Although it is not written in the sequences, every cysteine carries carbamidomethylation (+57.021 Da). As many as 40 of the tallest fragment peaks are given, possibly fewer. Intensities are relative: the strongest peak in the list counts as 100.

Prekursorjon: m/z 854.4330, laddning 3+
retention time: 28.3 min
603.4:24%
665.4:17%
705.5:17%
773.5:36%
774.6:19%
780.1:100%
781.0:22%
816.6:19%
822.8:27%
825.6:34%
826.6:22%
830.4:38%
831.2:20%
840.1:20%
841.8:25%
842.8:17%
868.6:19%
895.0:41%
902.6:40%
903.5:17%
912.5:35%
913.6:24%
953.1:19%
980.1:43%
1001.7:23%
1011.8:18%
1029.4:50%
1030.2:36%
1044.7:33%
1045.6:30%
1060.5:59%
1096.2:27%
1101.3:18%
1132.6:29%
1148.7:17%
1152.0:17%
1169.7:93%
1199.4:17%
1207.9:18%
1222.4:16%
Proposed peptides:
1) ALEVADKANPDM[+15.9949]SAMVEGIELTLK: low
2) ALEVADKANPDMSAM[+15.9949]VEGIELTLK: very low
Same sequence; the site is what is uncertain.
Measured neutral mass: 2560.277 Da
Peak assignments, taking the likeliest candidate: y5+ (603.4); y7+ (773.5); y8+ (902.6); y9+ (1001.7); y10+ (1132.6); y15++ (825.6); b9+ (912.5); b16++ (830.4); b17++ (895.0); b19++ (980.1); b20++ (1044.7); b21++ (1101.3); y15-H2O++ (816.6); b23-H2O++ (1199.4); y7+ 13C (774.6); y8+ 13C (903.5); b9+ 13C (913.6)

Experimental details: Recorded for this sample: method: intact protein mass, micrOTOF II ESI-TOF. Proteolytic enzyme: trypsin. Tandem mass spectra were obtained by CID. MS2 resolution: low (0.5 m/z tolerance).